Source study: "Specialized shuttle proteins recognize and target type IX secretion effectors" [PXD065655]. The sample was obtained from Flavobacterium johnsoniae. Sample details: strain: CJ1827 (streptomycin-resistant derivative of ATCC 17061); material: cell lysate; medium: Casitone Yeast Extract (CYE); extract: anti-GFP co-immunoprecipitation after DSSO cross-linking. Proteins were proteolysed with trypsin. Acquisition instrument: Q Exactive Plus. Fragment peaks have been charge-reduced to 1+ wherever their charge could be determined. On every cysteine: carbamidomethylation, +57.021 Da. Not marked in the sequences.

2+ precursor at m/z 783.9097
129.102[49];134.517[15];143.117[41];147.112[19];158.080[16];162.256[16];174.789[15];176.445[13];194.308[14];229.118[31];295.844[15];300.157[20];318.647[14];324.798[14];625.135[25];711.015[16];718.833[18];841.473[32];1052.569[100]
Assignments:
147.112  y1
841.473  y8
1052.569  y10
229.118  b2
300.157  b3
129.102  y1-H2O
First choice: IDANTPNPNAGLIEK, probability 0.90
PTMs: none
Molecular formula: C67H111N19O24
Calculated mass: 1565.8049 Da
Error: -0.1 ppm
Matched intensity: 52%
Protein's organism: Flavobacterium johnsoniae